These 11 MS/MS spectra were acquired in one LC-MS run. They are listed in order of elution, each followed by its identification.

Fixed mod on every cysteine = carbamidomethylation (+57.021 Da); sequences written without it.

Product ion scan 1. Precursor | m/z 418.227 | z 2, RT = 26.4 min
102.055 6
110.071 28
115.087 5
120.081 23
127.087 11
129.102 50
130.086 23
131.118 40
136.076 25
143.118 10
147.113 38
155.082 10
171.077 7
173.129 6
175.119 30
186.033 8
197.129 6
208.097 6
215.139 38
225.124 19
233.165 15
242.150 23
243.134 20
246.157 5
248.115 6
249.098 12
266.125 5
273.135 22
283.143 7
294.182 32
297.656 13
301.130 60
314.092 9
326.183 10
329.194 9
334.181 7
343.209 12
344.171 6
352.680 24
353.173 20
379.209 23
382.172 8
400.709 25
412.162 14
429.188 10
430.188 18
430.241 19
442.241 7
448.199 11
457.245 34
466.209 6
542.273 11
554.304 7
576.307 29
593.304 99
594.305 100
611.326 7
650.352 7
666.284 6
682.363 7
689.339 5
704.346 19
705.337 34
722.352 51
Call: AGLHYFK
Posterior probability: 0.85
Backbone bonds with an ion: 4 of 6
Protein: Protein FAM135A (FAM135A, Q9P2D6)
Protein's organism: Homo sapiens
Observed mass: 834.439 Da
Order not fixed by the main ion series: A1-L3
Ions assigned:
102.055 6 unassigned
110.071 28 Imm-H
115.087 5 unassigned
120.081 23 Imm-F
127.087 11 unassigned
129.102 50 y1-H2O
130.086 23 y1-NH3
131.118 40 unassigned
136.076 25 Imm-Y
143.118 10 unassigned
147.113 38 y1
155.082 10 unassigned
171.077 7 unassigned
173.129 6 unassigned
175.119 30 unassigned
186.033 8 unassigned
197.129 6 unassigned
208.097 6 unassigned
215.139 38 unassigned
225.124 19 unassigned
233.165 15 unassigned
242.150 23 b3
243.134 20 unassigned
246.157 5 unassigned
248.115 6 unassigned
249.098 12 unassigned
266.125 5 unassigned
273.135 22 unassigned
283.143 7 unassigned
294.182 32 y2
297.656 13 y4^2
301.130 60 unassigned
314.092 9 unassigned
326.183 10 unassigned
329.194 9 unassigned
334.181 7 unassigned
343.209 12 unassigned
344.171 6 unassigned
352.680 24 unassigned
353.173 20 unassigned
379.209 23 b4
382.172 8 unassigned
400.709 25 unassigned
412.162 14 unassigned
429.188 10 unassigned
430.188 18 unassigned
430.241 19 unassigned
442.241 7 unassigned
448.199 11 int HYF
457.245 34 y3
466.209 6 unassigned
542.273 11 b5
554.304 7 unassigned
576.307 29 unassigned
593.304 99 unassigned
594.305 100 y4
611.326 7 unassigned
650.352 7 unassigned
666.284 6 unassigned
682.363 7 unassigned
689.339 5 b6
704.346 19 unassigned
705.337 34 unassigned
722.352 51 unassigned

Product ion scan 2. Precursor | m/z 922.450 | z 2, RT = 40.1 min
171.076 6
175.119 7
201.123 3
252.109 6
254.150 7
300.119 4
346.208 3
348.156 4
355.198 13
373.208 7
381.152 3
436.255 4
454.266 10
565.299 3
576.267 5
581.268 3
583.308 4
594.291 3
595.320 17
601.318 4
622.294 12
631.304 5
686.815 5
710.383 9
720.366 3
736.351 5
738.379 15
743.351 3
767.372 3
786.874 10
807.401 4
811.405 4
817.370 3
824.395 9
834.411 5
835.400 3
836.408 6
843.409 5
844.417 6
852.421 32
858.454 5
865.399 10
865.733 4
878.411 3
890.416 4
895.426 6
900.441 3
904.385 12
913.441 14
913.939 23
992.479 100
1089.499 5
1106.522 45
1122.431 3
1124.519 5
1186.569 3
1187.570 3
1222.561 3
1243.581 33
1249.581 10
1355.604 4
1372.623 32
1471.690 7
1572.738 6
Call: ATVTVEHNPAGGDYASVR
Posterior probability: 0.99
Backbone bonds with an ion: 12 of 17
Protein: Protein FAM151A (FAM151A, Q8WW52)
Protein's organism: Homo sapiens
Observed mass: 1842.885 Da
Order not fixed by the main ion series: A1-T2, G12-D13, Y14-V17
Ions assigned:
171.076 6 unassigned
175.119 7 y1
201.123 3 int TV
252.109 6 int HN
254.150 7 b3-H2O
300.119 4 unassigned
346.208 3 unassigned
348.156 4 unassigned
355.198 13 b4-H2O
373.208 7 b4
381.152 3 int EHN
436.255 4 unassigned
454.266 10 b5-H2O
565.299 3 unassigned
576.267 5 unassigned
581.268 3 unassigned
583.308 4 b6-H2O
594.291 3 unassigned
595.320 17 y5
601.318 4 b6
622.294 12 y12^2
631.304 5 unassigned
686.815 5 y13^2
710.383 9 a7
720.366 3 b7-H2O
736.351 5 y14^2
738.379 15 b7
743.351 3 unassigned
767.372 3 y7
786.874 10 y15^2
807.401 4 unassigned
811.405 4 unassigned
817.370 3 unassigned
824.395 9 y8
834.411 5 b8-H2O
835.400 3 b17^2
836.408 6 y16^2
843.409 5 unassigned
844.417 6 unassigned
852.421 32 b8
858.454 5 unassigned
865.399 10 unassigned
865.733 4 unassigned
878.411 3 unassigned
890.416 4 unassigned
895.426 6 y9
900.441 3 unassigned
904.385 12 unassigned
913.441 14 precursor-H2O^2
913.939 23 precursor-NH3^2
992.479 100 y10
1089.499 5 y11-NH3
1106.522 45 y11
1122.431 3 unassigned
1124.519 5 unassigned
1186.569 3 unassigned
1187.570 3 unassigned
1222.561 3 unassigned
1243.581 33 y12
1249.581 10 b13
1355.604 4 y13-NH3
1372.623 32 y13
1471.690 7 y14
1572.738 6 y15

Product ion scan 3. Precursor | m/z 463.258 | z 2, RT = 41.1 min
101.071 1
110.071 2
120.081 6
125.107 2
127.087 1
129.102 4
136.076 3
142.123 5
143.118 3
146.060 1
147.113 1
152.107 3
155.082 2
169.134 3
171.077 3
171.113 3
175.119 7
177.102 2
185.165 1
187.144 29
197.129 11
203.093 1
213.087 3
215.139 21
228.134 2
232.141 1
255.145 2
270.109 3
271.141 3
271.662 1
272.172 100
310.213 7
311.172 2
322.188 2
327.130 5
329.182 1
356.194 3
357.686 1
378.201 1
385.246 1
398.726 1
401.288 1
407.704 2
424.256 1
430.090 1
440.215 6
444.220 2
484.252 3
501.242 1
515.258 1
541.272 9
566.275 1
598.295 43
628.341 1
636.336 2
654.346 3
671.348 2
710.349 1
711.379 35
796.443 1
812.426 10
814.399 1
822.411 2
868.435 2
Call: LTLGGPDPR
Posterior probability: 0.99
Backbone bonds with an ion: 7 of 8
Protein: Meteorin (METRN, Q9UJH8)
Protein's organism: Homo sapiens
Observed mass: 924.501 Da
Order not fixed by the main ion series: P6-D7
Ions assigned:
101.071 1 unassigned
110.071 2 unassigned
120.081 6 unassigned
125.107 2 unassigned
127.087 1 int GP-CO
129.102 4 unassigned
136.076 3 unassigned
142.123 5 unassigned
143.118 3 int LG-CO
146.060 1 unassigned
147.113 1 unassigned
152.107 3 unassigned
155.082 2 int GP
169.134 3 unassigned
171.077 3 unassigned
171.113 3 int LG
175.119 7 y1
177.102 2 unassigned
185.165 1 unassigned
187.144 29 a2
197.129 11 b2-H2O
203.093 1 unassigned
213.087 3 int PD
215.139 21 b2
228.134 2 int LGG
232.141 1 unassigned
255.145 2 y2-NH3
270.109 3 int GPD
271.141 3 y5^2
271.662 1 unassigned
272.172 100 y2
310.213 7 b3-H2O
311.172 2 unassigned
322.188 2 unassigned
327.130 5 int GGPD
329.182 1 int TLGG
356.194 3 y7^2
357.686 1 unassigned
378.201 1 unassigned
385.246 1 b4
398.726 1 unassigned
401.288 1 unassigned
407.704 2 unassigned
424.256 1 b5-H2O
430.090 1 unassigned
440.215 6 unassigned
444.220 2 unassigned
484.252 3 y4
501.242 1 unassigned
515.258 1 unassigned
541.272 9 y5
566.275 1 unassigned
598.295 43 y6
628.341 1 unassigned
636.336 2 b7-H2O
654.346 3 b7
671.348 2 unassigned
710.349 1 unassigned
711.379 35 y7
796.443 1 unassigned
812.426 10 y8
814.399 1 unassigned
822.411 2 unassigned
868.435 2 unassigned

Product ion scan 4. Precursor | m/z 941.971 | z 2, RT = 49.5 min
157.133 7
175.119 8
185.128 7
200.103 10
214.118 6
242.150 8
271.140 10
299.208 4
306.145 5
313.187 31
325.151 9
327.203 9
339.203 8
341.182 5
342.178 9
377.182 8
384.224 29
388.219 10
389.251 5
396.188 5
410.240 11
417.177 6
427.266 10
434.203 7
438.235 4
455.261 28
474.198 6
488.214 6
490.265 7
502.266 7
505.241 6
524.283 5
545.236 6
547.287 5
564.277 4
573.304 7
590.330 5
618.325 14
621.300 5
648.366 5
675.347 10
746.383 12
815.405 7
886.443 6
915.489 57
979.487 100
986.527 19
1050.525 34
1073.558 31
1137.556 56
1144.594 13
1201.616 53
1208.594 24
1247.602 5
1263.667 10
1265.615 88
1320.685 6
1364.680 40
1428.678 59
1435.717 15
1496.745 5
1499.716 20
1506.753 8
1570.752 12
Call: ALQAAYGASAPSM(+15.99)TSATLR
Posterior probability: 0.99
Backbone bonds with an ion: 12 of 18
Protein: Aldo-keto reductase family 7 member A3 (AKR7A3, O95154)
Protein's organism: Homo sapiens
Observed mass: 1881.927 Da
Order not fixed by the main ion series: A1-L2, P11-M13, T14-A16, T17-L18
Ions assigned:
157.133 7 a2
175.119 8 y1
185.128 7 b2
200.103 10 int QA
214.118 6 unassigned
242.150 8 int LQ
271.140 10 int QAA
299.208 4 unassigned
306.145 5 int AAY
313.187 31 b3
325.151 9 unassigned
327.203 9 unassigned
339.203 8 unassigned
341.182 5 unassigned
342.178 9 unassigned
377.182 8 unassigned
384.224 29 b4
388.219 10 unassigned
389.251 5 y3
396.188 5 unassigned
410.240 11 unassigned
417.177 6 unassigned
427.266 10 a5
434.203 7 int QAAY
438.235 4 b5-NH3
455.261 28 b5
474.198 6 unassigned
488.214 6 unassigned
490.265 7 unassigned
502.266 7 unassigned
505.241 6 unassigned
524.283 5 unassigned
545.236 6 unassigned
547.287 5 unassigned
564.277 4 unassigned
573.304 7 unassigned
590.330 5 a6
618.325 14 b6
621.300 5 unassigned
648.366 5 y6
675.347 10 b7
746.383 12 b8
815.405 7 b9-H2O
886.443 6 b10-H2O
915.489 57 y9-CH4SO
979.487 100 y9
986.527 19 y10-CH4SO
1050.525 34 y10
1073.558 31 y11-CH4SO
1137.556 56 y11
1144.594 13 y12-CH4SO
1201.616 53 y13-CH4SO
1208.594 24 y12
1247.602 5 y13-H2O
1263.667 10 unassigned
1265.615 88 y13
1320.685 6 unassigned
1364.680 40 y14-CH4SO
1428.678 59 y14
1435.717 15 y15-CH4SO
1496.745 5 unassigned
1499.716 20 y15
1506.753 8 y16-CH4SO
1570.752 12 y16

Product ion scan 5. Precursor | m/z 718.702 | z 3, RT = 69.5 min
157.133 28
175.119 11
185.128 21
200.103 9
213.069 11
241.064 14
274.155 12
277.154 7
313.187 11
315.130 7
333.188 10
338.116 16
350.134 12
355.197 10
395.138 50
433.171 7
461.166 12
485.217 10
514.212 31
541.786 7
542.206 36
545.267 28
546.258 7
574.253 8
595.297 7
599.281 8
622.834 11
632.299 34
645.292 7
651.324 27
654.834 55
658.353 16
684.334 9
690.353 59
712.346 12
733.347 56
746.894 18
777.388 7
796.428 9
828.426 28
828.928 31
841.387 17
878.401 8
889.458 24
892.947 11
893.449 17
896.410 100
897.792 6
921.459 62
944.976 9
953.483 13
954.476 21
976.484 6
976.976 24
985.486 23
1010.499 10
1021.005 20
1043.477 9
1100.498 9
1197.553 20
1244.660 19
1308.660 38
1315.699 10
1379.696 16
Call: LAQGEYIAPEKIENIYM(+15.99)R
Posterior probability: 0.99
Backbone bonds with an ion: 14 of 17
Protein: Long-chain-fatty-acid--CoA ligase 1 (ACSL1, P33121)
Protein's organism: Homo sapiens
Observed mass: 2153.084 Da
Order not fixed by the main ion series: P9-E10, N14-I15, Y16-M17
Ions assigned:
157.133 28 a2
175.119 11 y1
185.128 21 b2
200.103 9 int AQ
213.069 11 unassigned
241.064 14 unassigned
274.155 12 unassigned
277.154 7 int YI
313.187 11 b3
315.130 7 int QGE
333.188 10 unassigned
338.116 16 unassigned
350.134 12 int GEY
355.197 10 int PEK
395.138 50 unassigned
433.171 7 unassigned
461.166 12 unassigned
485.217 10 y3
514.212 31 unassigned
541.786 7 y8^2
542.206 36 unassigned
545.267 28 unassigned
546.258 7 unassigned
574.253 8 unassigned
595.297 7 unassigned
599.281 8 unassigned
622.834 11 y10-CH4SO^2
632.299 34 unassigned
645.292 7 b6-NH3
651.324 27 unassigned
654.834 55 y10^2
658.353 16 y11-CH4SO^2
684.334 9 unassigned
690.353 59 y11^2
712.346 12 y5
733.347 56 unassigned
746.894 18 y12^2
777.388 7 y6-CH4SO
796.428 9 y13-CH4SO^2
828.426 28 y13^2
828.928 31 y13^2 13C
841.387 17 y6
878.401 8 unassigned
889.458 24 y15-CH4SO^2
892.947 11 y14^2
893.449 17 y14^2 13C
896.410 100 unassigned
897.792 6 unassigned
921.459 62 y15^2
944.976 9 unassigned
953.483 13 y16-CH4SO^2
954.476 21 y7
976.484 6 y16-H2O^2
976.976 24 y16-NH3^2
985.486 23 y16^2
1010.499 10 unassigned
1021.005 20 y17^2
1043.477 9 unassigned
1100.498 9 unassigned
1197.553 20 unassigned
1244.660 19 y10-CH4SO
1308.660 38 y10
1315.699 10 y11-CH4SO
1379.696 16 y11

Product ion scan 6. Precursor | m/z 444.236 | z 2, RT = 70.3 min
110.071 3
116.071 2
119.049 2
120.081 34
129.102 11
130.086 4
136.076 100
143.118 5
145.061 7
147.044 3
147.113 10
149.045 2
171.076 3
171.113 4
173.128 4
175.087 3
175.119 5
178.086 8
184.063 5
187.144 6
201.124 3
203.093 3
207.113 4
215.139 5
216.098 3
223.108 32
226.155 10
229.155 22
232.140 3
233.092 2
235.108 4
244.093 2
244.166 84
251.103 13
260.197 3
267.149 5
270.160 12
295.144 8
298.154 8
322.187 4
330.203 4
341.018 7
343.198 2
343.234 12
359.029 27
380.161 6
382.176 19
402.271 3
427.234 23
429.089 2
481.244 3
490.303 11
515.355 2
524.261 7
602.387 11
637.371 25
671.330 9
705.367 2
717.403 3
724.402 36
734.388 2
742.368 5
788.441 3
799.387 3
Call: YSFFVPK
Posterior probability: 0.99
Backbone bonds with an ion: 6 of 6
Protein: A disintegrin and metalloproteinase with thrombospondin motifs 5 (ADAMTS5, Q9UNA0)
Protein's organism: Homo sapiens
Observed mass: 886.457 Da
Order not fixed by the main ion series: none
Ions assigned:
110.071 3 unassigned
116.071 2 unassigned
119.049 2 unassigned
120.081 34 Imm-F
129.102 11 y1-H2O
130.086 4 y1-NH3
136.076 100 Imm-Y
143.118 5 unassigned
145.061 7 unassigned
147.044 3 unassigned
147.113 10 y1
149.045 2 unassigned
171.076 3 unassigned
171.113 4 unassigned
173.128 4 unassigned
175.087 3 unassigned
175.119 5 unassigned
178.086 8 unassigned
184.063 5 unassigned
187.144 6 unassigned
201.124 3 unassigned
203.093 3 unassigned
207.113 4 int SF-CO
215.139 5 unassigned
216.098 3 unassigned
223.108 32 a2
226.155 10 y2-H2O
229.155 22 unassigned
232.140 3 unassigned
233.092 2 b2-H2O
235.108 4 int SF
244.093 2 unassigned
244.166 84 y2
251.103 13 b2
260.197 3 unassigned
267.149 5 int FF-CO
270.160 12 unassigned
295.144 8 int FF
298.154 8 unassigned
322.187 4 unassigned
330.203 4 unassigned
341.018 7 unassigned
343.198 2 unassigned
343.234 12 y3
359.029 27 unassigned
380.161 6 b3-H2O
382.176 19 int SFF
402.271 3 unassigned
427.234 23 unassigned
429.089 2 unassigned
481.244 3 int SFFV
490.303 11 y4
515.355 2 unassigned
524.261 7 unassigned
602.387 11 unassigned
637.371 25 y5
671.330 9 unassigned
705.367 2 unassigned
717.403 3 unassigned
724.402 36 y6
734.388 2 unassigned
742.368 5 unassigned
788.441 3 unassigned
799.387 3 unassigned

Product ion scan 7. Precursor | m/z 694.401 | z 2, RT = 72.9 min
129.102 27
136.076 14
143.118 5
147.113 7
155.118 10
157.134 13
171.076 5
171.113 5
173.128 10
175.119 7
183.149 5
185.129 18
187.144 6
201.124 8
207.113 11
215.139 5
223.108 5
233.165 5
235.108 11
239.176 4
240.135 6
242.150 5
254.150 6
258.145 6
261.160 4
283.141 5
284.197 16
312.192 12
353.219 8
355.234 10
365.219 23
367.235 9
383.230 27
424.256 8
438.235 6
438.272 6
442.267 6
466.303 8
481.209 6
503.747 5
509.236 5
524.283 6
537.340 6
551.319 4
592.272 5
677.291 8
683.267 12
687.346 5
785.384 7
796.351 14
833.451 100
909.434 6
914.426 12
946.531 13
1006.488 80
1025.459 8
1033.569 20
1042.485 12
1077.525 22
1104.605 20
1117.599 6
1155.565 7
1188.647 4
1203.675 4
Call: ALVASLPGQLQYK
Posterior probability: 0.99
Backbone bonds with an ion: 8 of 12
Protein: ATP-binding cassette sub-family C member 6 (ABCC6, O95255)
Protein's organism: Homo sapiens
Observed mass: 1386.787 Da
Order not fixed by the main ion series: A1-L2, P7-Q9, Q11-Y12
Ions assigned:
129.102 27 y1-H2O
136.076 14 Imm-Y
143.118 5 unassigned
147.113 7 y1
155.118 10 unassigned
157.134 13 a2
171.076 5 unassigned
171.113 5 unassigned
173.128 10 unassigned
175.119 7 unassigned
183.149 5 unassigned
185.129 18 b2
187.144 6 unassigned
201.124 8 unassigned
207.113 11 unassigned
215.139 5 unassigned
223.108 5 unassigned
233.165 5 unassigned
235.108 11 unassigned
239.176 4 unassigned
240.135 6 int VAS-H2O
242.150 5 unassigned
254.150 6 unassigned
258.145 6 int VAS
261.160 4 unassigned
283.141 5 int PGQ
284.197 16 b3
312.192 12 unassigned
353.219 8 unassigned
355.234 10 b4
365.219 23 unassigned
367.235 9 unassigned
383.230 27 unassigned
424.256 8 b5-H2O
438.235 6 y3
438.272 6 unassigned
442.267 6 b5
466.303 8 unassigned
481.209 6 unassigned
503.747 5 unassigned
509.236 5 unassigned
524.283 6 int PGQLQ
537.340 6 b6-H2O
551.319 4 y4
592.272 5 unassigned
677.291 8 unassigned
683.267 12 unassigned
687.346 5 int PGQLQY
785.384 7 unassigned
796.351 14 unassigned
833.451 100 y7
909.434 6 unassigned
914.426 12 unassigned
946.531 13 y8
1006.488 80 unassigned
1025.459 8 unassigned
1033.569 20 y9
1042.485 12 unassigned
1077.525 22 unassigned
1104.605 20 y10
1117.599 6 unassigned
1155.565 7 unassigned
1188.647 4 unassigned
1203.675 4 y11

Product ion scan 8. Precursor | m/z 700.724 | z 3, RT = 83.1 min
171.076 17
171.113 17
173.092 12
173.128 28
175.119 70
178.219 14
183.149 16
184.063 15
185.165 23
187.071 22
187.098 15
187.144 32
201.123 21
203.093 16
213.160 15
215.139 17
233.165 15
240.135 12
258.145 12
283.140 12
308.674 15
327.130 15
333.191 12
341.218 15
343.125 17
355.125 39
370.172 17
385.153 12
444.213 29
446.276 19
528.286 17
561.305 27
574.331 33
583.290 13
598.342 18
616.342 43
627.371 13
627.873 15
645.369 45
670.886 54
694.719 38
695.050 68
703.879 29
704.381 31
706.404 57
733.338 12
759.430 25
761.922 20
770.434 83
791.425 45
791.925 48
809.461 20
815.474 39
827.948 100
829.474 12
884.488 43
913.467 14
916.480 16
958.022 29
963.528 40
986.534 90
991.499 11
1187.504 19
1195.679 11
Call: KGFLDQASGSAVLLLRPGDR
Posterior probability: 0.99
Backbone bonds with an ion: 9 of 19
Protein: Collagen alpha-1(VIII) chain (COL8A1, P27658)
Protein's organism: Homo sapiens
Observed mass: 2099.150 Da
Order not fixed by the main ion series: G9-D19
Ions assigned:
171.076 17 unassigned
171.113 17 int AV
173.092 12 unassigned
173.128 28 unassigned
175.119 70 y1
178.219 14 unassigned
183.149 16 unassigned
184.063 15 unassigned
185.165 23 int VL-CO
187.071 22 unassigned
187.098 15 unassigned
187.144 32 unassigned
201.123 21 unassigned
203.093 16 unassigned
213.160 15 int VL
215.139 17 unassigned
233.165 15 unassigned
240.135 12 int SAV-H2O
258.145 12 int SAV
283.140 12 unassigned
308.674 15 unassigned
327.130 15 unassigned
333.191 12 b3
341.218 15 unassigned
343.125 17 unassigned
355.125 39 unassigned
370.172 17 unassigned
385.153 12 unassigned
444.213 29 unassigned
446.276 19 b4
528.286 17 unassigned
561.305 27 b5
574.331 33 unassigned
583.290 13 y5-NH3
598.342 18 unassigned
616.342 43 unassigned
627.371 13 y12^2
627.873 15 y12^2 13C
645.369 45 unassigned
670.886 54 y13^2
694.719 38 precursor-H2O^3
695.050 68 precursor-NH3^3
703.879 29 unassigned
704.381 31 unassigned
706.404 57 y14^2
733.338 12 unassigned
759.430 25 unassigned
761.922 20 y15-NH3^2
770.434 83 y15^2
791.425 45 unassigned
791.925 48 unassigned
809.461 20 y7-NH3
815.474 39 unassigned
827.948 100 y16^2
829.474 12 unassigned
884.488 43 y17^2
913.467 14 unassigned
916.480 16 unassigned
958.022 29 y18^2
963.528 40 b19^2
986.534 90 y19^2
991.499 11 unassigned
1187.504 19 unassigned
1195.679 11 unassigned

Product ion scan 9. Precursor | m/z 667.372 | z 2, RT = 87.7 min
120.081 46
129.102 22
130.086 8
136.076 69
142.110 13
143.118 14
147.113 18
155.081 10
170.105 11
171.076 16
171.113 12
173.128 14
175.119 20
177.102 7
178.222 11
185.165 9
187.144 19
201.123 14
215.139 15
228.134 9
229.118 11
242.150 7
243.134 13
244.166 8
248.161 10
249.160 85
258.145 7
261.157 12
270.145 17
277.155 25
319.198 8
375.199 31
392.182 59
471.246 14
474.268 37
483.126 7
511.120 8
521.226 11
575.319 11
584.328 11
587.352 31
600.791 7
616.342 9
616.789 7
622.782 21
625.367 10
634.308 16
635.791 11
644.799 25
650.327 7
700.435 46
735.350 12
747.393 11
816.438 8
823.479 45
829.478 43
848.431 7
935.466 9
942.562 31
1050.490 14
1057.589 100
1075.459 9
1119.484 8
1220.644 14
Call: LYDLELIVNNK
Posterior probability: 0.99
Backbone bonds with an ion: 10 of 10
Protein: Bile acid-CoA:amino acid N-acyltransferase (BAAT, Q14032)
Protein's organism: Homo sapiens
Observed mass: 1332.729 Da
Order not fixed by the main ion series: none
Ions assigned:
120.081 46 unassigned
129.102 22 y1-H2O
130.086 8 y1-NH3
136.076 69 Imm-Y
142.110 13 unassigned
143.118 14 unassigned
147.113 18 y1
155.081 10 unassigned
170.105 11 unassigned
171.076 16 unassigned
171.113 12 unassigned
173.128 14 unassigned
175.119 20 unassigned
177.102 7 unassigned
178.222 11 unassigned
185.165 9 unassigned
187.144 19 unassigned
201.123 14 int DL-CO
215.139 15 int LE-CO
228.134 9 unassigned
229.118 11 int DL
242.150 7 unassigned
243.134 13 int LE
244.166 8 unassigned
248.161 10 unassigned
249.160 85 a2
258.145 7 unassigned
261.157 12 y2
270.145 17 unassigned
277.155 25 b2
319.198 8 unassigned
375.199 31 y3
392.182 59 b3
471.246 14 int DLEL
474.268 37 y4
483.126 7 unassigned
511.120 8 unassigned
521.226 11 int YDLE
575.319 11 unassigned
584.328 11 unassigned
587.352 31 y5
600.791 7 unassigned
616.342 9 unassigned
616.789 7 unassigned
622.782 21 unassigned
625.367 10 unassigned
634.308 16 b5
635.791 11 unassigned
644.799 25 unassigned
650.327 7 unassigned
700.435 46 y6
735.350 12 unassigned
747.393 11 b6
816.438 8 unassigned
823.479 45 unassigned
829.478 43 y7
848.431 7 unassigned
935.466 9 unassigned
942.562 31 y8
1050.490 14 unassigned
1057.589 100 y9
1075.459 9 unassigned
1119.484 8 unassigned
1220.644 14 y10
Probable co-eluting peptide: LGLDSLCPFSPK, charge 2, m/z 667.34; its peaks: b2 171.113, y2 244.166, y5 575.319, y6 735.350, y7 848.431, y8 935.466, y9 1050.490

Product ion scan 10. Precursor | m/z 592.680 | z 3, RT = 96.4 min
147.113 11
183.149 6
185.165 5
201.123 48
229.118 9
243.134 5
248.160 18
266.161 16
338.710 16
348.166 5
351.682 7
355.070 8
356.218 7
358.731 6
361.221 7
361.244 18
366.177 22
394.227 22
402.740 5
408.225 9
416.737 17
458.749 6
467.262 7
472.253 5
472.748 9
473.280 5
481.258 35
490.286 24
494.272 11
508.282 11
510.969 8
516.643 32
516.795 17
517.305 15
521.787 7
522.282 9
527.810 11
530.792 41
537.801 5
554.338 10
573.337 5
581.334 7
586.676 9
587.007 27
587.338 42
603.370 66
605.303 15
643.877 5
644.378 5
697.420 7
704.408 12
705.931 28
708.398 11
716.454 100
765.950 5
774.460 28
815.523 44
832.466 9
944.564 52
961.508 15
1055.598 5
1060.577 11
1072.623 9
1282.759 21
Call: DLHKPIQEVIIELTK
Posterior probability: 0.99
Backbone bonds with an ion: 13 of 14
Protein: All-trans-retinol dehydrogenase [NAD(+)] ADH4 (ADH4, P08319)
Protein's organism: Homo sapiens
Observed mass: 1775.018 Da
Order not fixed by the main ion series: P5-I6
Ions assigned:
147.113 11 y1
183.149 6 unassigned
185.165 5 unassigned
201.123 48 a2
229.118 9 b2
243.134 5 int IE
248.160 18 y2
266.161 16 int HK
338.710 16 unassigned
348.166 5 b3-H2O
351.682 7 unassigned
355.070 8 unassigned
356.218 7 int IIE
358.731 6 y6^2
361.221 7 unassigned
361.244 18 y3
366.177 22 b3
394.227 22 unassigned
402.740 5 unassigned
408.225 9 b7-NH3^2
416.737 17 b7^2
458.749 6 unassigned
467.262 7 unassigned
472.253 5 b8-H2O^2
472.748 9 b8-NH3^2
473.280 5 unassigned
481.258 35 b8^2
490.286 24 y4
494.272 11 b4
508.282 11 unassigned
510.969 8 unassigned
516.643 32 y13^3
516.795 17 unassigned
517.305 15 unassigned
521.787 7 b9-H2O^2
522.282 9 b9-NH3^2
527.810 11 y9-H2O^2
530.792 41 b9^2
537.801 5 unassigned
554.338 10 y14^3
573.337 5 unassigned
581.334 7 unassigned
586.676 9 precursor-H2O^3
587.007 27 precursor-NH3^3
587.338 42 b10^2
603.370 66 y5
605.303 15 unassigned
643.877 5 b11^2
644.378 5 b11^2 13C
697.420 7 y12-NH3^2
704.408 12 b6
705.931 28 y12^2
708.398 11 b12^2
716.454 100 y6
765.950 5 y13-NH3^2
774.460 28 y13^2
815.523 44 y7
832.466 9 b7
944.564 52 y8
961.508 15 b8
1055.598 5 y9-NH3
1060.577 11 b9
1072.623 9 y9
1282.759 21 y11

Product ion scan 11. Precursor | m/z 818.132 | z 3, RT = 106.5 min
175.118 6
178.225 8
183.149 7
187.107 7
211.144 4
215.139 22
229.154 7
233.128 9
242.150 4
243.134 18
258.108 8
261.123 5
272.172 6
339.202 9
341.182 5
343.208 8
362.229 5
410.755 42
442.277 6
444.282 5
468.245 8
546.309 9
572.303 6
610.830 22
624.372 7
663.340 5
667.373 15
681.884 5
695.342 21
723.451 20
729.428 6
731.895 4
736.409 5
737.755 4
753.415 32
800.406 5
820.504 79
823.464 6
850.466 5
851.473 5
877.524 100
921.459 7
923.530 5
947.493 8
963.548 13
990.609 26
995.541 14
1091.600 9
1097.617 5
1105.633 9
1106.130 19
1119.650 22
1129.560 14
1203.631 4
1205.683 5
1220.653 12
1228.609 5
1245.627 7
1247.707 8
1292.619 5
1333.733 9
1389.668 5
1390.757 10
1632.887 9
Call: LEPDKGLLEPLQELGPPALVAPR
Posterior probability: 0.99
Backbone bonds with an ion: 13 of 22
Protein: Leucine-rich repeat LGI family member 4 (LGI4, Q8N135)
Protein's organism: Homo sapiens
Observed mass: 2451.374 Da
Order not fixed by the main ion series: L1-E2, P3-L7, L8-E9, P10-L11, P17-L19
Ions assigned:
175.118 6 y1
178.225 8 unassigned
183.149 7 int PL-CO
187.107 7 unassigned
211.144 4 int PL
215.139 22 a2
229.154 7 unassigned
233.128 9 unassigned
242.150 4 int LQ
243.134 18 b2
258.108 8 int QE
261.123 5 unassigned
272.172 6 y2
339.202 9 int PLQ
341.182 5 int PDK
343.208 8 y3
362.229 5 y7^2
410.755 42 y8^2
442.277 6 y4
444.282 5 unassigned
468.245 8 int EPLQ
546.309 9 unassigned
572.303 6 unassigned
610.830 22 unassigned
624.372 7 int PDKGLL
663.340 5 unassigned
667.373 15 b12^2
681.884 5 unassigned
695.342 21 unassigned
723.451 20 y7
729.428 6 y14^2
731.895 4 b13^2
736.409 5 unassigned
737.755 4 unassigned
753.415 32 b7
800.406 5 unassigned
820.504 79 y8
823.464 6 unassigned
850.466 5 unassigned
851.473 5 unassigned
877.524 100 y9
921.459 7 unassigned
923.530 5 unassigned
947.493 8 unassigned
963.548 13 unassigned
990.609 26 y10
995.541 14 b9
1091.600 9 unassigned
1097.617 5 unassigned
1105.633 9 y21^2
1106.130 19 y21^2 13C
1119.650 22 y11
1129.560 14 unassigned
1203.631 4 unassigned
1205.683 5 b11
1220.653 12 unassigned
1228.609 5 unassigned
1245.627 7 unassigned
1247.707 8 y12
1292.619 5 unassigned
1333.733 9 b12
1389.668 5 unassigned
1390.757 10 unassigned
1632.887 9 b15

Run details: Derived from Homo sapiens. Proteolysis: trypsin. MS/MS on Orbitrap Fusion Lumos, fragmentation by HCD.